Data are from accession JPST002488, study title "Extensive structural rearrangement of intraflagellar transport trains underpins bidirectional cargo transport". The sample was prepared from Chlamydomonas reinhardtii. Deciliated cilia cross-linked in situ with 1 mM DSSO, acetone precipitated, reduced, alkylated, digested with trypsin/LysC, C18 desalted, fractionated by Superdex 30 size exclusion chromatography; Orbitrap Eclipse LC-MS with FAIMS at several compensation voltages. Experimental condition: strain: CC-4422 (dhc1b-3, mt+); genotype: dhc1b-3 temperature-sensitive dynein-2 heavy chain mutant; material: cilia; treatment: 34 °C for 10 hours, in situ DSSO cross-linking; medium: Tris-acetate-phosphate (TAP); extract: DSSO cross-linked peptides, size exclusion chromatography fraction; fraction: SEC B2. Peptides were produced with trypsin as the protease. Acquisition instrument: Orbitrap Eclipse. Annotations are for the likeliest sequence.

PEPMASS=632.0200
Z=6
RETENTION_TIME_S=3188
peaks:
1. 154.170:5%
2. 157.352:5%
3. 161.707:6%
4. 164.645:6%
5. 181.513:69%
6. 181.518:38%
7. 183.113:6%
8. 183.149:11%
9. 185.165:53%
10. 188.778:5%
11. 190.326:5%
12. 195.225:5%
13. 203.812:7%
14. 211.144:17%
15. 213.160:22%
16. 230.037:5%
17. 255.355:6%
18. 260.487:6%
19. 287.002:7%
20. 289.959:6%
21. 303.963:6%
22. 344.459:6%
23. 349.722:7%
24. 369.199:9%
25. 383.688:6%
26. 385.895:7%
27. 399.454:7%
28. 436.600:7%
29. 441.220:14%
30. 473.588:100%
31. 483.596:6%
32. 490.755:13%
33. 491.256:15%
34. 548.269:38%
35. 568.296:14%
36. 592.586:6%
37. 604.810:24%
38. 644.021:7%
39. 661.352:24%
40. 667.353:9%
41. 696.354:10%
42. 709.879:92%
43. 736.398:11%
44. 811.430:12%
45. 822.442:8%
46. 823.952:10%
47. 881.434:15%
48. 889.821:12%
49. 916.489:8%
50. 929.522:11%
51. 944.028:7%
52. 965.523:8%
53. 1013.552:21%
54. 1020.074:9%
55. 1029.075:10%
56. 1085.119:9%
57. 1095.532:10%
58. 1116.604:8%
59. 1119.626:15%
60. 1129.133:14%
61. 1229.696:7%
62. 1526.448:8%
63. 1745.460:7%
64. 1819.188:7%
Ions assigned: 369.20 [y3], 568.30 [y5], 696.35 [y6], 881.43 [y8], 441.22 [y8(2+)], 490.76 [y9(2+)], 1095.53 [y10], 548.27 [y10(2+)], 604.81 [y11(2+)], 661.35 [y12(2+)], 709.88 [y13(2+)], 473.59 [y13(3+)], 965.52 [y18(2+)], 644.02 [y18(3+)], 822.44 [y23(3+)], 213.16 [b2], 929.52 [b18(2+)], 1085.12 [b21(2+)], 1013.55 [y19-NH3(2+)], 1119.63 [b22-H2O(2+)], 185.17 [a2], 183.15 [PL-CO internal], 211.14 [PL internal], 491.26 [y9(2+) 13C]
Sequences that fit:
* VIASGKPLQEVSLADVHLPTLSLPLIDVGQQAQHGR 0.90
Theoretical neutral mass: 3786.0792 Da; Error: -0.8 ppm; Share of listed intensity explained: 59%; Backbone bonds with an ion: 13 of 35; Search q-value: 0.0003; Taxon: Chlamydomonas reinhardtii; Observed mass: 3786.076 Da; Order not fixed by the main ion series: V1-I2, A3-L13, A14-L18, P19-L21, S22-L23, G29-Q30, A32-Q33, H34-R36